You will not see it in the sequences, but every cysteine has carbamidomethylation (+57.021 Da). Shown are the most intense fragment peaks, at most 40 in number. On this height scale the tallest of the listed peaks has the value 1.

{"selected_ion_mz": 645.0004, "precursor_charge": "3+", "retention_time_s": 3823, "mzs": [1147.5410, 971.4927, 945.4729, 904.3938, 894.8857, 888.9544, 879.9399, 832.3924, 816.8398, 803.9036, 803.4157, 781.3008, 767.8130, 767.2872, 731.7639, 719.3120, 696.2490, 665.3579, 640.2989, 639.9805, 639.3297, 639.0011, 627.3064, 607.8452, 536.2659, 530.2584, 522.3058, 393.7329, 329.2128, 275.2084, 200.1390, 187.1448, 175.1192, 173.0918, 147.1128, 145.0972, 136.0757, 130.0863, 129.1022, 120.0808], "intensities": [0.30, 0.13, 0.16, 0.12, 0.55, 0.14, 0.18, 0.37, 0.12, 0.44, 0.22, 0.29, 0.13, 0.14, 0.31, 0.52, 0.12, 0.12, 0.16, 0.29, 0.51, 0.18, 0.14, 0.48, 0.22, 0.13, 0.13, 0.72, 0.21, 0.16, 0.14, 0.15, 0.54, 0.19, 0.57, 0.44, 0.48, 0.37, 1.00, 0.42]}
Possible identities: {"NGRFEDLLSDELNVRR": 0.99}
Modified residues: none | Error: -1.0 ppm | Bonds covered: 8 of 15 | Measured neutral mass: 1931.979 Da | Order not shown by the fragments: N1-R3, F4-E5, S9-D10, L12-R15
Identified fragments: y1 175.12 | y5++ 329.21 | y6++ 393.73 | y10++ 607.85 | y11++ 665.36 | y13++ 803.42 | b6 719.31 | b7 832.39 | b8 945.47 | b10 1147.54 | b15++ 879.94 | y8-NH3 971.49 | precursor-H2O+++ 639.00 | precursor-NH3+++ 639.33 | immonium F 120.08

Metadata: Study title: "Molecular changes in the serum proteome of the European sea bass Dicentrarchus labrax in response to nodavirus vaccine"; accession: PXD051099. Taxon: Dicentrarchus labrax. Conditions of this sample: material: blood serum. Enzyme used for proteolysis: trypsin. What were the spectra measured on? Orbitrap Exploris 480.